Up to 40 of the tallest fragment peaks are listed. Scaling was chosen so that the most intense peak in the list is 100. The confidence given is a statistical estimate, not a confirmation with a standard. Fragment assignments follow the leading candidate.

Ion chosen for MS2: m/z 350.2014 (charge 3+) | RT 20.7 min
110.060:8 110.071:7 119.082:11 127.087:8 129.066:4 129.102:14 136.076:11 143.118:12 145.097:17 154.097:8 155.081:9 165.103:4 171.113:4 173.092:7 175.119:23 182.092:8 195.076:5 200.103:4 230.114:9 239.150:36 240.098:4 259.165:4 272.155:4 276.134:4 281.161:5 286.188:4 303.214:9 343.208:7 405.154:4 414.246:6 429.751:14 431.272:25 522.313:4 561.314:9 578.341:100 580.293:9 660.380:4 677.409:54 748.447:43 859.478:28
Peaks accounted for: 175.119 -> y1 +R | 303.214 -> y2 +K | 431.272 -> y3 +Q | 578.341 -> y4 +F | 677.409 -> y5 +V | 748.447 -> y6 +A | 173.092 -> b2 +AT | 286.188 -> y2-NH3 | 414.246 -> y3-NH3 | 561.314 -> y4-NH3 | 281.161 -> y4-NH3^2+ | 660.380 -> y5-NH3 | 859.478 -> y7-NH3 | 155.081 -> b2-H2O | 145.097 -> a2 | 143.118 -> int AV-CO | 171.113 -> int AV | 200.103 -> int QA | 230.114 -> int TQ | 276.134 -> int FQ
Ranking:
1) ATQAVFQKR (prob. 99%)
Calculated monoisotopic mass: 1047.5825 Da; Matched intensity: 68%; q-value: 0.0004; Protein match: Geranylgeranyl transferase type-2 subunit alpha (RABGGTA, Q92696); Location: 31-39

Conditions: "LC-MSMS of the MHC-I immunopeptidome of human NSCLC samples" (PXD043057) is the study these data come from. The origin of the sample is Homo sapiens. Recorded for this sample: material: lung tumor tissue; clinical group: non-small cell lung carcinoma; extract: MHC class I immunoprecipitation (W6/32), eluted peptides. Data were acquired on peptides that had not been treated with a protease. Measured on orbitrap.